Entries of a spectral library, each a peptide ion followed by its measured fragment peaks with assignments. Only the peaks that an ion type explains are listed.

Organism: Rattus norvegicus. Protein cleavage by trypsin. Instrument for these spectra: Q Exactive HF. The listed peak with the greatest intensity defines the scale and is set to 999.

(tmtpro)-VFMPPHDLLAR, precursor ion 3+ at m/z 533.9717
1. 110.071 = 126 = Imm-H
2. 120.081 = 234 = Imm-F
3. 175.119 = 133 = y1
4. 235.119 = 74 = internal PH
5. 246.156 = 32 = y2
6. 253.093 = 48 = internal HD
7. 305.214 = 71 = intact tag
8. 350.146 = 46 = internal PHD
9. 359.240 = 33 = y3
10. 376.288 = 86 = a1
11. 404.283 = 457 = b1
12. 447.199 = 52 = internal PPHD
13. 463.230 = 37 = internal PHDL
14. 472.324 = 294 = y4
15. 523.356 = 81 = a2
16. 551.351 = 999 = b2
17. 587.351 = 320 = y5
18. 654.396 = 115 = a3
19. 682.392 = 695 = b3
20. 724.410 = 501 = y6
21. 804.436 = 44 = y7-NH3
22. 821.462 = 925 = y7
23. 901.488 = 40 = y8-NH3
24. 918.515 = 618 = y8
25. 1049.556 = 50 = y9
26. 1128.582 = 52 = b7
27. 1196.624 = 111 = y10
Confidence in the match: 99%

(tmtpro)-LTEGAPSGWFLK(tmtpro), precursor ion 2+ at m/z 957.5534
1. 305.215 = 174 = intact tag
2. 390.304 = 124 = a1
3. 418.299 = 300 = b1
4. 451.320 = 555 = y1
5. 519.347 = 130 = b2
6. 564.404 = 244 = y2
7. 648.390 = 188 = b3
8. 705.411 = 275 = b4
9. 711.473 = 256 = y3
10. 748.453 = 194 = a5
11. 776.448 = 651 = b5
12. 897.553 = 80 = y4
13. 954.576 = 124 = y5
14. 960.533 = 75 = b7
15. 1017.555 = 112 = b8
16. 1041.600 = 64 = y6
17. 1138.659 = 691 = y7
18. 1175.640 = 98 = a9
19. 1203.634 = 144 = b9
20. 1209.696 = 70 = y8
21. 1266.718 = 135 = y9
22. 1350.704 = 157 = b10
23. 1395.761 = 64 = y10
24. 1463.789 = 122 = b11
25. 1496.809 = 136 = y11
26. 1914.098 = 999 = precursor
Confidence in the match: 99%

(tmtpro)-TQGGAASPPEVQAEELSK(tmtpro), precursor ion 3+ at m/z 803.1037
1. 305.214 = 51 = intact tag
2. 324.157 = 211 = internal PPE
3. 406.262 = 39 = b1
4. 423.224 = 123 = internal PPEV
5. 451.320 = 265 = y1
6. 534.321 = 45 = b2
7. 538.352 = 462 = y2
8. 551.283 = 158 = internal PPEVQ
9. 591.343 = 42 = b3
10. 622.319 = 50 = internal PPEVQA
11. 648.363 = 126 = b4
12. 651.436 = 213 = y3
13. 691.407 = 43 = a5
14. 719.401 = 241 = b5
15. 780.479 = 156 = y4
16. 790.438 = 379 = b6
17. 849.475 = 110 = a7
18. 859.459 = 297 = b7-H2O
19. 877.470 = 999 = b7
20. 909.521 = 147 = y5
21. 956.513 = 40 = b8-H2O
22. 980.559 = 136 = y6
23. 1108.618 = 62 = y7
24. 1200.620 = 115 = b10
25. 1299.687 = 106 = b11
26. 1427.747 = 40 = b12
27. 1433.782 = 47 = y10
28. 1498.782 = 71 = b13
29. 1530.834 = 201 = y11
Confidence in the match: 99%